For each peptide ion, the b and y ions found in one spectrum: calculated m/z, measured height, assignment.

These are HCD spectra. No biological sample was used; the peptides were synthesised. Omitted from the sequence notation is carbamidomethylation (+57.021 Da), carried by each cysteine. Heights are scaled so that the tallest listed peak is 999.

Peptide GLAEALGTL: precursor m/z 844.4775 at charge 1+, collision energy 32
132.102 40 y1+
171.113 190 b2+
233.150 160 y2+
242.150 579 b3+
290.171 100 y3+
371.193 420 b4+
403.255 70 y4+
442.230 999 b5+
474.292 110 y5+
555.314 210 b6+
612.335 110 b7+
713.383 90 b8+

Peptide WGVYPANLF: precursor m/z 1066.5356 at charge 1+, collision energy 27
166.086 60 y1+
244.108 60 b2+
343.176 220 b3+
393.213 50 y3+
506.240 40 b4+
561.303 999 y5+
674.330 100 b6+
724.366 300 y6+
788.373 80 b7+
901.457 190 b8+

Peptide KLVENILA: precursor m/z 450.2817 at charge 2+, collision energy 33
203.139 290 y2+
242.186 40 b2+
292.674 10 b5++
341.255 120 b3+
470.297 160 b4+
584.340 569 b5+
697.424 999 b6+
810.508 30 b7+

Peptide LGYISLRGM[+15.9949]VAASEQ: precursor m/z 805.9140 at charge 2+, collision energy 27
147.076 999 y1+
171.113 40 b2+
276.119 210 y2+
334.176 340 b3+
363.151 330 y3+
434.188 200 y4+
447.260 60 b4+
504.271 100 b9++
505.225 160 y5+
534.292 30 b5+
553.805 150 b10++
589.324 210 b11++
604.294 60 y6+
624.842 160 b12++
639.330 20 y12++
668.358 80 b13++
720.861 30 y13++
732.879 70 b14++
803.477 170 b7+
808.351 20 y8+
860.499 30 b8+
964.452 130 y9+
1007.534 170 b9+
1077.536 150 y10+
1106.603 350 b10+
1164.568 300 y11+
1177.640 480 b11+
1248.677 689 b12+
1277.652 50 y12+
1335.709 300 b13+
1464.752 350 b14+
1497.737 20 y14+

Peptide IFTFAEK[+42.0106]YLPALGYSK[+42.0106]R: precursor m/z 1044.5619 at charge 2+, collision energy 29
175.119 40 y1+
261.160 70 b2+
362.207 60 b3+
432.257 60 y3+
580.313 20 b5+
595.320 10 y4+
652.341 160 y5+
709.356 10 b6+
765.425 50 y6+
836.462 30 y7+
879.461 50 b7+
933.515 999 y8+
1042.524 50 b8+
1046.599 280 y9+
1155.609 10 b9+
1209.663 270 y10+
1379.768 90 y11+
1508.811 90 y12+
1579.848 50 y13+

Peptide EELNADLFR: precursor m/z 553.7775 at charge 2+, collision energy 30
175.119 190 y1+
259.092 480 b2+
322.187 270 y2+
368.193 30 y6++
372.177 40 b3+
424.735 70 y7++
435.271 410 y3+
486.219 10 b4+
550.298 579 y4+
621.336 769 y5+
735.378 999 y6+
848.462 619 y7+
977.505 40 y8+

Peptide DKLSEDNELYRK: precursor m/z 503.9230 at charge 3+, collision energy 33
147.113 200 y1+
233.642 40 y3++
244.129 400 b2+
287.148 10 b5++
290.184 180 y4++
303.214 160 y2+
344.661 30 b6++
354.706 50 y5++
357.213 280 b3+
401.682 20 b7++
411.727 230 y6++
444.245 60 b4+
466.277 779 y3+
469.241 210 y7++
533.762 170 y8++
573.288 90 b5+
577.278 999 y9++
579.361 629 y4+
633.820 869 y10++
682.328 20 b11++
688.315 160 b6+
697.867 10 y11++
708.404 170 y5+
802.358 80 b7+
822.447 110 y6+
931.400 60 b8+
937.474 100 y7+
1066.516 50 y8+
1153.548 50 y9+

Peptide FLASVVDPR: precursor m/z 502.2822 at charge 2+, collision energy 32
261.160 190 b2+
272.172 999 y2+
332.197 30 b3+
387.199 10 y3+
419.229 10 b4+
486.267 40 y4+
585.336 30 y5+
672.367 130 y6+
743.405 340 y7+
829.445 90 b8+
856.489 20 y8+

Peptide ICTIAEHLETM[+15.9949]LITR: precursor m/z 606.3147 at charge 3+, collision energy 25
274.122 190 b2+
276.167 20 y2+
375.170 30 b3+
389.251 20 y3+
413.200 20 b7++
502.335 20 y4+
565.305 40 y9++
629.827 30 y10++
665.345 180 y11++
721.887 170 y12++
750.418 40 y6+
772.411 999 y13++
825.392 10 b7+
852.426 519 y14++
879.460 50 y7+
992.544 40 y8+
1129.603 20 y9+

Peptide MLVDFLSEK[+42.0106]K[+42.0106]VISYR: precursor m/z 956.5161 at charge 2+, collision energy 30
175.119 160 y1+
245.132 559 b2+
338.182 150 y2+
344.200 100 b3+
425.214 789 y3+
459.227 170 b4+
538.298 390 y4+
606.296 130 b5+
637.367 260 y5+
719.380 70 b6+
806.412 20 b7+
807.472 270 y6+
935.454 20 b8+
977.578 280 y7+
1105.560 30 b9+
1106.620 280 y8+
1193.652 999 y9+
1275.665 50 b10+
1306.737 360 y10+
1374.734 20 b11+
1453.805 130 y11+
1568.832 210 y12+
1667.900 60 y13+

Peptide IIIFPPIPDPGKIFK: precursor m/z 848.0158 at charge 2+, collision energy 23
227.175 180 b2+
294.181 20 y2+
340.259 360 b3+
487.328 240 b4+
584.381 50 b5+
604.856 999 y11++
678.390 310 y12++
689.434 270 y6+
734.932 140 y13++
794.517 40 b7+
901.514 90 y8+
1006.597 110 b9+
1111.651 150 y10+
1208.704 709 y11+
1355.772 60 y12+